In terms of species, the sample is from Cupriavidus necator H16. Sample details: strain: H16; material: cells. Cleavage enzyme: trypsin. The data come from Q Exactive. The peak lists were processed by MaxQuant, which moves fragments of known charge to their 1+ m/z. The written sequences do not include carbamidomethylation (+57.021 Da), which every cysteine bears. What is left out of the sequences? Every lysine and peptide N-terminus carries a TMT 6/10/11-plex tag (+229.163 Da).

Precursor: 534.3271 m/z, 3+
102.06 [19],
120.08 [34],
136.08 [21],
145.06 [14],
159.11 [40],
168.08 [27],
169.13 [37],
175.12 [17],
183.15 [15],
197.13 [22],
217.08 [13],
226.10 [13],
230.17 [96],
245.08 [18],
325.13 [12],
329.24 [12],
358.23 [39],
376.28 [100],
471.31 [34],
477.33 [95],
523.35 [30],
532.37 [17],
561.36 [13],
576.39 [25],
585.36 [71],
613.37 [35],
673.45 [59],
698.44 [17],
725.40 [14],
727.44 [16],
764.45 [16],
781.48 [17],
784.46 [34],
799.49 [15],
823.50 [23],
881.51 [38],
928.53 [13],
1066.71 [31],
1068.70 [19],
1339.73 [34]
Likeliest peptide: QLNLTEPVTK
Probability correct: 0.99
Molecular formula: C66[13C]8H127N15[15N]2O21 | Monoisotopic mass: 1599.9602 Da | Bond coverage: 9 of 9 | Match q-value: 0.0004 | Source protein: Cytochrome c oxidase subunit 2 (ctaC, Q0KES8) | Protein positions: 37-46 | Taxon: Cupriavidus necator | Order not fixed by the main ion series: none
Annotation: 102.06 (Imm-E) | 169.13 (internal PV-CO) | 197.13 (internal PV) | 230.17 (intact tag) | 358.23 (b(1)) | 376.28 (y(1)) | 471.31 (b(2)) | 477.33 (y(2)) | 576.39 (y(3)) | 585.36 (b(3)) | 613.37 (y(9)-H2O^2) | 673.45 (y(4)) | 698.44 (b(4)) | 781.48 (b(5)-H2O) | 799.49 (b(5)) | 928.53 (b(6))